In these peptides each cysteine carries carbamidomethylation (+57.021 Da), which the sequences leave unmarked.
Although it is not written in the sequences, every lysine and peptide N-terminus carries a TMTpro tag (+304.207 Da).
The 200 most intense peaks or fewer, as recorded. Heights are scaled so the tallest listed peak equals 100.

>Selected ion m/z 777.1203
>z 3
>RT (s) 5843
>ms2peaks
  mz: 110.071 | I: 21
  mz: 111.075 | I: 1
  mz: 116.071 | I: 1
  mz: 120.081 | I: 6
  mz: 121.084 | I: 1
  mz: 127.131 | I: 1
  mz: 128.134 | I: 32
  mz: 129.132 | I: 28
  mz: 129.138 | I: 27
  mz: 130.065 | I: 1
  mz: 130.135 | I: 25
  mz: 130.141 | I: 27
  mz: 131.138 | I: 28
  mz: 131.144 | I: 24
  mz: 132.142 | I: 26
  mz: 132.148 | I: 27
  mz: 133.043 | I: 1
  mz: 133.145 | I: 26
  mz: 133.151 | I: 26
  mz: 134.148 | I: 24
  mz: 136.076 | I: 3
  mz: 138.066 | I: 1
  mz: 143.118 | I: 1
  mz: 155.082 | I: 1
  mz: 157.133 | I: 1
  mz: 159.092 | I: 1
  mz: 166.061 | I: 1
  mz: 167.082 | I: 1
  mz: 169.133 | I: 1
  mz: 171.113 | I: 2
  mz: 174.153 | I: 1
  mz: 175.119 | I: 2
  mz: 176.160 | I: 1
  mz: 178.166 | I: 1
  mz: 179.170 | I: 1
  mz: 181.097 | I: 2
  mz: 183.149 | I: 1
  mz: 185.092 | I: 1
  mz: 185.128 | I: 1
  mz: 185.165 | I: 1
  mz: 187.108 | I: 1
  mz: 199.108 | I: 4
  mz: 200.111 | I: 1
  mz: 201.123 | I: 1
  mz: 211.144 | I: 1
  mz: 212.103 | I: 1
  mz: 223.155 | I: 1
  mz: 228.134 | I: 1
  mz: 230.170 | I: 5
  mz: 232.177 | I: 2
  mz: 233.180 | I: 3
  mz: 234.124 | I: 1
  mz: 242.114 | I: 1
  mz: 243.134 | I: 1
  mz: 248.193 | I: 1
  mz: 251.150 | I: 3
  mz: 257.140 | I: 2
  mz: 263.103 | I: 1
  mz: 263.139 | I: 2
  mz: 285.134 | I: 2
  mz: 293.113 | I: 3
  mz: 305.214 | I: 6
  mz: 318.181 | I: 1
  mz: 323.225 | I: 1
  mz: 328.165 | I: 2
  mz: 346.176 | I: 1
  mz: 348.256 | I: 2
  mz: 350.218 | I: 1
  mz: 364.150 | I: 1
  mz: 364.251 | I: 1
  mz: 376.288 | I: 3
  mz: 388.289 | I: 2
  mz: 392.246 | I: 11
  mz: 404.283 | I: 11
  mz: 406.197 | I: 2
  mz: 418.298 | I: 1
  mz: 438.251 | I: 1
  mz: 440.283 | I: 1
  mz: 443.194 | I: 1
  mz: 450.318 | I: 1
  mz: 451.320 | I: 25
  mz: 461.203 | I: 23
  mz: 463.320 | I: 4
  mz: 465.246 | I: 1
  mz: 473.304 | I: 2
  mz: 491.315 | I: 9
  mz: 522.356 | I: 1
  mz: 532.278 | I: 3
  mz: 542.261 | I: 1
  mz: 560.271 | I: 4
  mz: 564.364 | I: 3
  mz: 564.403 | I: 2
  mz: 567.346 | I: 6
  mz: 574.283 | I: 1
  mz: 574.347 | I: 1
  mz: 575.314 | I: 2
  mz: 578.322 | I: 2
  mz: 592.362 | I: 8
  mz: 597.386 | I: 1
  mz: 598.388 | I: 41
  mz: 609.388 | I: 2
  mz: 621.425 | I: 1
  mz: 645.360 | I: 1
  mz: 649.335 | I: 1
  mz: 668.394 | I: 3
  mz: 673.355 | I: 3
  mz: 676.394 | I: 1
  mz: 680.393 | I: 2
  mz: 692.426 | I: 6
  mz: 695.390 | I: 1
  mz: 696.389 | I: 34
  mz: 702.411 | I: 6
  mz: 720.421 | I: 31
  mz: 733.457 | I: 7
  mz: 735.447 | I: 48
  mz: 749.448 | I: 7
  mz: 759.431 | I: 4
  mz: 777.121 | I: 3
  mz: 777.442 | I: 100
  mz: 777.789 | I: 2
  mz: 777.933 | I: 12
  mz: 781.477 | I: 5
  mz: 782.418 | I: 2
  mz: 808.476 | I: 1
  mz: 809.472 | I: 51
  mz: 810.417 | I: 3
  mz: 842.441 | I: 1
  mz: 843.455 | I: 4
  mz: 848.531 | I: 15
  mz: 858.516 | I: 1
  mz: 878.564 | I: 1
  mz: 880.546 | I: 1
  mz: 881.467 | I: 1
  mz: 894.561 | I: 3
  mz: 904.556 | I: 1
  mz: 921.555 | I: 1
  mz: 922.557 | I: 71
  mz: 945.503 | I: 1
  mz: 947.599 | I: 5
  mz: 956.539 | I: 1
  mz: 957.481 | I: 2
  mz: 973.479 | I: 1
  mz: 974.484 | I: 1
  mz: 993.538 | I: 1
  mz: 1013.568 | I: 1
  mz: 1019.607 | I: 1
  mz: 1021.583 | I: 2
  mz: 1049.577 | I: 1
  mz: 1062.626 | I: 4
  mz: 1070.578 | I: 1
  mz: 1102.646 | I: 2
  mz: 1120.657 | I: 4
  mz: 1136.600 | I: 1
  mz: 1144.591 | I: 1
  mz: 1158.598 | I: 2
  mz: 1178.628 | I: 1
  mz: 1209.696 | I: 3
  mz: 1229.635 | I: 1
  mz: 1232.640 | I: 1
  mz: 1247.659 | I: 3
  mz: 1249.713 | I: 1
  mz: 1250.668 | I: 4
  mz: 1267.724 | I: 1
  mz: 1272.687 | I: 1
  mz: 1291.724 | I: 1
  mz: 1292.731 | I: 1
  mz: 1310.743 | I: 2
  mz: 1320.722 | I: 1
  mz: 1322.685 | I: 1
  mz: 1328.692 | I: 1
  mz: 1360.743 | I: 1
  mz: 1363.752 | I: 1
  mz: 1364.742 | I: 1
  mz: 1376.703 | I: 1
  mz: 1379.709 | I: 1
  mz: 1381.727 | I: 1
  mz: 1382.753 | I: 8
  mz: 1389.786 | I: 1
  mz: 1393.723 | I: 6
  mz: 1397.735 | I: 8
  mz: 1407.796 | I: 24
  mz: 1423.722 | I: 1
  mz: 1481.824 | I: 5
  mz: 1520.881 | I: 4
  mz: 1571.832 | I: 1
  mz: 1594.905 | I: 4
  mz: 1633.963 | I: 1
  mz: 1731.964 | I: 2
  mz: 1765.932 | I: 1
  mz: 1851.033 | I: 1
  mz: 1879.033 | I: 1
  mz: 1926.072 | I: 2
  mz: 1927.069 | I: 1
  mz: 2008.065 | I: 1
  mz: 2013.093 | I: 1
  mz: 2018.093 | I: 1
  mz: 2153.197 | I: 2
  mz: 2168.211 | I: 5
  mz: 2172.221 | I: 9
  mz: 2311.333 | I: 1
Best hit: VYEILPTFDVLHFK
Chance of being right: 99%
Runners-up: none
PTMs: only the fixed ones
Elemental formula: C101[13C]14H175N19[15N]4O27
Calculated mass: 2328.3379 Da
Precursor mass error: +0.5 ppm
Backbone bonds with an ion: 13 of 13
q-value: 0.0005
Protein match: Pannexin-1 (Panx1, P60570)
Protein's organism: Rattus norvegicus
Neutral mass: 2328.339 Da
Annotation:
- b5, 922.557
- b4, 809.472
- y3, 735.447
- y2, 598.388
- b3, 696.389
- tag reporter, 128.134
- tag reporter, 129.132
- tag reporter, 131.138
- tag reporter, 129.138
- tag reporter, 130.141
- tag reporter, 132.148
- tag reporter, 133.145
- tag reporter, 133.151
- tag reporter, 132.142
- tag reporter, 130.135
- y1, 451.320
- tag reporter, 131.144
- tag reporter, 134.148
- y9, 1407.796
- PTFD internal, 461.203
- immonium H, 110.071
- y4, 848.531
- b1, 404.283
- b9, 1382.753
- whole tag, 305.214
- immonium F, 120.081
- b2, 567.346
- a4, 781.477
- b10, 1481.824
- y5, 947.599
- y10, 1520.881
- y6, 1062.626
- b11, 1594.905
- PTFDV internal, 560.271
- b7, 1120.657
- PT internal, 199.108
- p^3+, 777.121
- a1, 376.288
- y7, 1209.696
- YE internal, 293.113
- a5, 894.561
- immonium Y, 136.076
- LH internal, 251.150
- PTFDVL internal, 673.355
- a3, 668.394
- HF internal, 285.134
- PT-CO internal, 171.113
- b12, 1731.964
- PT-H2O internal, 181.097
- y8, 1310.743
- HF-CO internal, 257.140
- YEI internal, 406.197
- PTF-H2O internal, 328.165
- y13, 1926.072
- b7-H2O, 1102.646
- y9-H2O, 1389.786
- VLH internal, 350.218
- PTF internal, 346.176
- LH-CO internal, 223.155
- y9-H2O^2+, 695.390
- y11-H2O^2+, 808.476
- FD internal, 263.103
- b13, 1879.033
- immonium H isotope, 111.075
- b8-H2O, 1249.713
- TFD internal, 364.150
- y11, 1633.963
- b8, 1267.724
- b6, 1019.607
- DVLH internal, 465.246
- LP internal, 211.144
- tag reporter, 127.131
- a13, 1851.033
- LP-CO internal, 183.149
- immonium F isotope, 121.084
- EI internal, 243.134
- y13 isotope, 1927.069
- PT internal isotope, 200.111
Likely co-fragmented peptide: FLDYLSDLCVSM[+15.9949]NK (3+, m/z 777.07): b3 680.393, b4 843.455, b5 956.539, b7 1158.598

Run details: Sampled organism(s): Rattus norvegicus. Sample conditions: material: hippocampus; time: aged (70 weeks old at start); tmt mix: ethanol gavage and water gavage rats; fraction: 5. The protease used was trypsin. The peptides were measured on Q Exactive HF.